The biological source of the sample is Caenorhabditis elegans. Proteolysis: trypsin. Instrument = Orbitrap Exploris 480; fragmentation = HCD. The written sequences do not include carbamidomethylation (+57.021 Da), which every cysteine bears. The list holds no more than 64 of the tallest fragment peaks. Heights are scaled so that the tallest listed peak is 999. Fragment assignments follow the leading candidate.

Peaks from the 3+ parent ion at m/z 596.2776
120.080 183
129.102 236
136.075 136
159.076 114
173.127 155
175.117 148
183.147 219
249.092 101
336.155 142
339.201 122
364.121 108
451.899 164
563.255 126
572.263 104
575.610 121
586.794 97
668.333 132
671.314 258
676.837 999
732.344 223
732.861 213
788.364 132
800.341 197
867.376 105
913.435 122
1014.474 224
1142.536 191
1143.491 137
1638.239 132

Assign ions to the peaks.
m/z 175.12: y1+
m/z 671.31: y7+
m/z 336.16: y7++
m/z 800.34: y8+
m/z 913.44: y9+
m/z 1014.47: y10+
m/z 1142.54: y11+
m/z 676.84: y13++
m/z 159.08: b2+
m/z 563.26: y11-NH3++
m/z 668.33: y13-NH3++
m/z 732.34: y14-H2O++
m/z 732.86: y14-NH3++
m/z 339.20: int. PIQ

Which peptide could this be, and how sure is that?
1) ASM(ox)EPIQTLEGHGGMGR, 0.99

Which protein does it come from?
Coronin-7 (pod-1, K8ESK9), residues 246 to 262.

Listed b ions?
b2.